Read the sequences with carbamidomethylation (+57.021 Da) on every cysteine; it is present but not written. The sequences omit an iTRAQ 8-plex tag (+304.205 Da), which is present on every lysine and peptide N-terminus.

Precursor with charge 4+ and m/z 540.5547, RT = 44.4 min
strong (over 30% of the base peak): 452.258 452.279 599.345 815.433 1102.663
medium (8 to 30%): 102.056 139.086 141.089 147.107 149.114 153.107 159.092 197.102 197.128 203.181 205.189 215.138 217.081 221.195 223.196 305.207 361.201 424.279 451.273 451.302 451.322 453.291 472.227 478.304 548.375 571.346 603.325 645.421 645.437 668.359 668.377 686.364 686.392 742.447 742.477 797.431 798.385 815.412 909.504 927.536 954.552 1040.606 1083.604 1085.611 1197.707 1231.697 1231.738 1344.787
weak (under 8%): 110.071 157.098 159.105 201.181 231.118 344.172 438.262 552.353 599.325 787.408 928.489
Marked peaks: 451.322 [y1 +K]; 548.375 [y2 +P]; 645.421 [y3 +P]; 742.477 [y4 +P]; 478.304 [y6(2+) +GR]; 1102.663 [y7 +F]; 1231.697 [y8 +E]; 1344.787 [y9 +L]; 452.279 [b1 +F]; 599.345 [b2 +F]; 686.392 [b3 +S]; 815.433 [b4 +E]; 668.377 [b3-18]; 797.431 [b11-18(2+)]; 424.279 [a1]; 571.346 [a2]; 361.201 [int FGR]; 102.056 [imm E]
Top candidate: FFSELEFGRPPPK
Chance of being right: 99%
Also possible: none found
Molecular formula: C89[13C]14H155N23[15N]2O25
Bonds covered: 11 of 12
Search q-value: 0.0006
Protein: Sorbin and SH3 domain containing 2 (SORBS2, A0ABI7X4B2)
Protein positions: 603-615
Stretches of unproven order: G8-R9

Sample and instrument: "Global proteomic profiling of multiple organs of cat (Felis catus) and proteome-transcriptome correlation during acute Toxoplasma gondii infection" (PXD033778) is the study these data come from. organism=Felis catus. The sample: time: 7 days post-infection. Enzyme used for proteolysis: trypsin. The mass spectrometer used for acquisition was TripleTOF 5600.